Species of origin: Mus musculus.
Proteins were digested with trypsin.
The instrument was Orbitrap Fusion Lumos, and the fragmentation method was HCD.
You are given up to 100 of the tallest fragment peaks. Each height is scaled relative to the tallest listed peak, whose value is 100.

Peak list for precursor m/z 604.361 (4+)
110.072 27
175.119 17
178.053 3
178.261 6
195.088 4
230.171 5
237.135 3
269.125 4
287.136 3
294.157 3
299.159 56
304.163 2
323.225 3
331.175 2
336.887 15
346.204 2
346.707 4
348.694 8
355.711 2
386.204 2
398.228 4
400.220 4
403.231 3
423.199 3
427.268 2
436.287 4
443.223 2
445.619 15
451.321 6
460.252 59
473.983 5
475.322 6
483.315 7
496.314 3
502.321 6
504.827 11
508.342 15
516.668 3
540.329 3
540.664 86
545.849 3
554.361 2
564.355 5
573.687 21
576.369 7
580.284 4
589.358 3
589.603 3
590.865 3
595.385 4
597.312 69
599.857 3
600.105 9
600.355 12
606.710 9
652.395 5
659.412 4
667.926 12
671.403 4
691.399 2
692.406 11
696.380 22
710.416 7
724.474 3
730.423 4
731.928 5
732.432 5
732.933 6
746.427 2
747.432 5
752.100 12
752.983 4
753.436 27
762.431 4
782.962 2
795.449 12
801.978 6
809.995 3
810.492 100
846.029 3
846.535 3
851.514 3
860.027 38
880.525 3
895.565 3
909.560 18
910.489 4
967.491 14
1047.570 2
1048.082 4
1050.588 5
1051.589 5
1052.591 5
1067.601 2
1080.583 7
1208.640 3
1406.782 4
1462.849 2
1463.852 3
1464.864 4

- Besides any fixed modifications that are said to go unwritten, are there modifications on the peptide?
  Yes, this peptide has a TMTpro tag on the N-terminus and a TMTpro tag on K2.

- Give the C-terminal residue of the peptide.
  Arginine, symbol R.

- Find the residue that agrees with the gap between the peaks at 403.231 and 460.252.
  It works out to 57.021, which fits glycine (G) (residue mass 57.021).

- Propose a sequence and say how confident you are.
  (+304.21)-RK(+304.21)DVVQLGDVVHGVER
Probability correct: 99%

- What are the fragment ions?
  y1 +R 175.119, y2 +E 304.163, y3 +V 403.231, y4 +G 460.252, y5 +H 597.312, y5++ 299.159, y6 +V 696.380, y6++ 348.694, y7 +V 795.449, y7++ 398.228, y9 +GD 967.491, y10 +L 1080.583, y11 +Q 1208.640, y13 +VV 1406.782, b3++ +(+304.21)-RK(+304.21)D 504.827, b3+++ 336.887, b4++ +V 554.361, b6++ +VQ 667.926, b6+++ 445.619, b7++ +L 724.474, b7+++ 483.315, b8++ +G 752.983, b8+++ 502.321, b9++ +D 810.492, b9+++ 540.664, b10++ +V 860.027, b10+++ 573.687, b11++ +V 909.560, b11+++ 606.710, b12+++ +H 652.395, b13+++ +G 671.403, y2-NH3 287.136, y3-NH3 386.204, y4-NH3 443.223, y5-NH3 580.284, b3-NH3++ 496.314, b4-NH3++ 545.849, b5-NH3++ 595.385, b6-NH3++ 659.412, b9-NH3++ 801.978, b10-NH3++ 851.514, parent-H2O++++ 599.857, parent-NH3++++ 600.105, int. HG 195.088, int. VH 237.135, int. VHG 294.157, int. HGVE 423.199, immonium H 110.072, parent-NH3++++ iso1 600.355